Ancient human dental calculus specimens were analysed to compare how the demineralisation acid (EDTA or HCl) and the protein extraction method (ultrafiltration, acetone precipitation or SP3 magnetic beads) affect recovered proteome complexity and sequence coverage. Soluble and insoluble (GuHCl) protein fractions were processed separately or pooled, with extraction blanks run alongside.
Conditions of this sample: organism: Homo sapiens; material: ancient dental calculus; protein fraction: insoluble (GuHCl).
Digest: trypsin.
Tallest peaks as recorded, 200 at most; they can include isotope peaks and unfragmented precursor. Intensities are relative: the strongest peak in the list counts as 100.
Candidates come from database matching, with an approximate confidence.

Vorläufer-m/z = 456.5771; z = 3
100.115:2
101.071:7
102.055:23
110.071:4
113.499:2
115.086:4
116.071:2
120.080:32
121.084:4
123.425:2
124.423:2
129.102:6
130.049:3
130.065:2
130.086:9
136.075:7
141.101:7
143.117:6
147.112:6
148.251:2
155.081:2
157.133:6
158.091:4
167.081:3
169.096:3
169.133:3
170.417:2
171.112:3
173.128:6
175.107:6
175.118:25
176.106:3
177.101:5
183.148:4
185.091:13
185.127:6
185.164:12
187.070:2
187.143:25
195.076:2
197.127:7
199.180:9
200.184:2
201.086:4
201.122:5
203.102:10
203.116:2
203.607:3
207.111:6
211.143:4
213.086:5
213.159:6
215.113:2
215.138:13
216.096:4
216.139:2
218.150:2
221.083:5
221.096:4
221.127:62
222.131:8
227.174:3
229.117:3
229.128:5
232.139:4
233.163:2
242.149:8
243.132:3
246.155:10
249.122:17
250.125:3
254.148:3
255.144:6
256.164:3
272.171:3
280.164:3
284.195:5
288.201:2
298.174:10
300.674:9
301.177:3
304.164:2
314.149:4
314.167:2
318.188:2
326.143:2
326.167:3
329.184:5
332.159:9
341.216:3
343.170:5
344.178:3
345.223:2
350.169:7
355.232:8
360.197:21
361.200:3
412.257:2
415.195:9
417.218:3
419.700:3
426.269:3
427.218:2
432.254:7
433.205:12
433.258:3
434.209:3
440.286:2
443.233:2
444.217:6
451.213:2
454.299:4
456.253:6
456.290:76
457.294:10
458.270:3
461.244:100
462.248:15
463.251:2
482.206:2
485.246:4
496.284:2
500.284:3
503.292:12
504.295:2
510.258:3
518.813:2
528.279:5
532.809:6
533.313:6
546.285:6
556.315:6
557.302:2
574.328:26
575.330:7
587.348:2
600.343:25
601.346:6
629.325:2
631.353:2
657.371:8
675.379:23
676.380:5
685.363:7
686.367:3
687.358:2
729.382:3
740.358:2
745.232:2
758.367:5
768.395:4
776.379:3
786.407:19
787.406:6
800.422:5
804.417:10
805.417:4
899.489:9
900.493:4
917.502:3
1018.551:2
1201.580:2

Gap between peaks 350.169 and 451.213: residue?
Gap: 101.044 | Match: threonine (T) | Residue mass: 101.048

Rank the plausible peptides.
TFTTLETLTNAR, probability 99%

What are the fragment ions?
- 102.055: immonium E
- 120.080: immonium F
- 121.084: immonium F M+1
- 158.091: y1-NH3
- 175.107: int. TT-CO
- 175.118: y1
- 185.091: int. TT-H2O
- 187.143: int. TL-CO
- 197.127: int. TL-H2O
- 203.102: int. TT
- 215.138: int. TL
- 216.096: int. TN
- 216.139: int. TL M+1
- 221.127: a2
- 222.131: a2 M+1
- 229.128: y2-NH3
- 243.132: int. LE
- 246.155: y2
- 249.122: b2
- 250.125: b2 M+1
- 326.167: int. TLE-H2O
- 329.184: y6-H2O++
- 332.159: b3-H2O
- 343.170: y3-NH3
- 344.178: int. TLE
- 350.169: b3
- 360.197: y3
- 361.200: y3 M+1
- 433.205: b4-H2O
- 434.209: b4-H2O M+1
- 443.233: y4-H2O
- 444.217: y4-NH3
- 451.213: b4
- 461.244: y4
- 462.248: y4 M+1
- 463.251: int. FTTL
- 546.285: b5-H2O
- 556.315: y5-H2O
- 557.302: y5-NH3
- 574.328: y5
- 575.330: y5 M+1
- 657.371: y6-H2O
- 675.379: y6
- 676.380: y6 M+1
- 776.379: b7-H2O
- 786.407: y7-H2O
- 787.406: y7-H2O M+1
- 804.417: y7
- 805.417: y7 M+1
- 899.489: y8-H2O
- 900.493: y8-H2O M+1
- 917.502: y8
- 1018.551: y9

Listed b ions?
b2, b3 and b4.